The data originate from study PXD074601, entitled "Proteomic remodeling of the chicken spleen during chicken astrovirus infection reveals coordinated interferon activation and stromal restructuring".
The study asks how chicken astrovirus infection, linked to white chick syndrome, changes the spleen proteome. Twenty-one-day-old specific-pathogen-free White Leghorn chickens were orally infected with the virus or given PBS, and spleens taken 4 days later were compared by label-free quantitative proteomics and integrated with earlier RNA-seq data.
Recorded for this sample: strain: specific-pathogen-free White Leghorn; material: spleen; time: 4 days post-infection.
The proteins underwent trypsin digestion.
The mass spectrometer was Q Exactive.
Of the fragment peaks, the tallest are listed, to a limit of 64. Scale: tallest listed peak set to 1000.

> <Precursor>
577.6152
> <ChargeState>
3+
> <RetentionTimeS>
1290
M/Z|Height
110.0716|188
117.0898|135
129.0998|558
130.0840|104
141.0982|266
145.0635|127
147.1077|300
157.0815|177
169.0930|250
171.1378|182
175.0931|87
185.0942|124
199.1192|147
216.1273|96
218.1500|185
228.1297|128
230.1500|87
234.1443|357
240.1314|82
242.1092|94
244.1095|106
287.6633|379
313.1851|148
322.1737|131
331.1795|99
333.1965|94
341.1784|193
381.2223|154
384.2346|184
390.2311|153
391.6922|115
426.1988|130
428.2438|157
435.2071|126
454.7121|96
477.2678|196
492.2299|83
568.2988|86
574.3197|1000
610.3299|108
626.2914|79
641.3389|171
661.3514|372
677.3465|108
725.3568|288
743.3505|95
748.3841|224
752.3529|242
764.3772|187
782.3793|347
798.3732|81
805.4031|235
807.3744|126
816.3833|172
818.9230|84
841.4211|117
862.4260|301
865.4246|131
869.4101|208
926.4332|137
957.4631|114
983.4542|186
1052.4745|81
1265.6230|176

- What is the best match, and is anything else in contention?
  VQRPEDGSGGSSPSGVSK (near certain)

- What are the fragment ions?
  130.0840 is y1-NH3, 234.1443 is y2, 287.6633 is y6 2+, 322.1737 is y7-H2O 2+, 331.1795 is y7 2+, 384.2346 is b3, 390.2311 is y4, 391.6922 is b7 2+, 426.1988 is b8-H2O 2+, 435.2071 is b8 2+, 454.7121 is b9-H2O 2+, 477.2678 is y5, 492.2299 is b10 2+, 574.3197 is y6, 610.3299 is b5, 661.3514 is y7, 725.3568 is b6, 743.3505 is y16-H2O 2+, 748.3841 is y8, 752.3529 is y16 2+, 782.3793 is b7, 805.4031 is y9, 807.3744 is y17-H2O 2+, 816.3833 is y17 2+, 841.4211 is a8, 862.4260 is y10, 869.4101 is b8, 926.4332 is b9, 983.4542 is b10, 1052.4745 is b11-H2O

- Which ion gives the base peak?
  The m/z 574.3197 peak is y6, meaning the last 6 residues (PSGVSK), charge 1+.

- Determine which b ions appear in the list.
  b3, b5, b6, b7, b8, b9 and b10.